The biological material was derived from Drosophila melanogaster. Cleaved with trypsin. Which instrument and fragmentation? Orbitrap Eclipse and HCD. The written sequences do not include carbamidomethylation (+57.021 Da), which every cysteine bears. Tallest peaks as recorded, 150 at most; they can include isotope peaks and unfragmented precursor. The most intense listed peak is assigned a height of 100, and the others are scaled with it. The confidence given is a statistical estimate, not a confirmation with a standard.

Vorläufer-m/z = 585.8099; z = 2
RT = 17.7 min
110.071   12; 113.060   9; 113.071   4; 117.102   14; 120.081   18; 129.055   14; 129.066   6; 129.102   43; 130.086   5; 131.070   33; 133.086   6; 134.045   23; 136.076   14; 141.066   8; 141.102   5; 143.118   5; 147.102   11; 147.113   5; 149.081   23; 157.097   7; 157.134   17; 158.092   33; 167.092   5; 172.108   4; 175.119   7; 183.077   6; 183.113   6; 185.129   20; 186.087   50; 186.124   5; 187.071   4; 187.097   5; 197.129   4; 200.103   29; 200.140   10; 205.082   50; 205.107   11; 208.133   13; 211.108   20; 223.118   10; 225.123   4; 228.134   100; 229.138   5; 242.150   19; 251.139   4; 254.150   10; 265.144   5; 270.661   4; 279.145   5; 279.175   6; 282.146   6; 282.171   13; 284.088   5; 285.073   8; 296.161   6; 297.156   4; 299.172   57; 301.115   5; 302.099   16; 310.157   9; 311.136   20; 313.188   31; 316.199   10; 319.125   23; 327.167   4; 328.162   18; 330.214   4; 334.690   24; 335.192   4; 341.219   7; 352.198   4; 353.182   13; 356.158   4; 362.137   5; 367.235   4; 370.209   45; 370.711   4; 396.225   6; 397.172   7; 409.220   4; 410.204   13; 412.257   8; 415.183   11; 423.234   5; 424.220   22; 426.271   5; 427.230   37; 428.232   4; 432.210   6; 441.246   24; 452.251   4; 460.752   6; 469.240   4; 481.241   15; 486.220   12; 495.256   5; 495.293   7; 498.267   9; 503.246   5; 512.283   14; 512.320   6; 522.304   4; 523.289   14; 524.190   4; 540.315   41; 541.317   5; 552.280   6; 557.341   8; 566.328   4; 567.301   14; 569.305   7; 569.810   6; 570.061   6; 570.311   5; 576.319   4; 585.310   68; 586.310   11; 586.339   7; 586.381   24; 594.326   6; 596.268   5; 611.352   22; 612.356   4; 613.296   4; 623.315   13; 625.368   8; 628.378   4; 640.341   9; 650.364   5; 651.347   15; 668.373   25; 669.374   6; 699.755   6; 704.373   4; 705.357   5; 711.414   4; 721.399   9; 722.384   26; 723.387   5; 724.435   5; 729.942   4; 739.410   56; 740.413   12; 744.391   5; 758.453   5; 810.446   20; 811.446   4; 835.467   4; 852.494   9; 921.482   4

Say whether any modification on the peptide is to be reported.
No modifications to list.

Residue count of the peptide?
Residue count: 11.

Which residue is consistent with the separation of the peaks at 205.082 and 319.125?
Gap 114.043: asparagine (N), residue mass 114.043.

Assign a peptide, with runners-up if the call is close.
VQAQLQALNAD
Estimated confidence: 99%
Also possible: n/a

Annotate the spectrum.
- 134.045: y1
- 187.071: y2-H2O
- 200.140: a2
- 205.082: y2
- 211.108: b2-NH3
- 228.134: b2
- 229.138: b2 13C
- 282.146: b3-NH3
- 299.172: b3
- 301.115: y3-H2O
- 302.099: y3-NH3
- 313.188: int AQL
- 319.125: y3
- 328.162: int QAQ
- 370.209: int QLQ
- 409.220: b4-H2O
- 410.204: b4-NH3
- 415.183: y4-NH3
- 426.271: int LQAL
- 427.230: b4
- 428.232: b4 13C
- 432.210: y4
- 441.246: int QAQL
- 486.220: y5-NH3
- 503.246: y5
- 512.320: a5
- 522.304: b5-H2O
- 523.289: b5-NH3
- 540.315: b5
- 541.317: b5 13C
- 613.296: y6-H2O
- 650.364: b6-H2O
- 651.347: b6-NH3
- 668.373: b6
- 669.374: b6 13C
- 711.414: a7
- 721.399: b7-H2O
- 722.384: b7-NH3
- 723.387: b7-NH3 13C
- 739.410: b7
- 740.413: b7 13C
- 744.391: y7
- 835.467: b8-NH3
- 852.494: b8

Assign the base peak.
The signal at m/z 228.134 is annotated b2: the first 2 residues (VQ), charge 1+.

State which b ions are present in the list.
b2, b3, b4, b5, b6, b7 and b8.

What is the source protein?
Chorion protein S36 (Cp36, P07182), residues 82 to 92.

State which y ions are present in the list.
y1, y2, y3, y4, y5 and y7.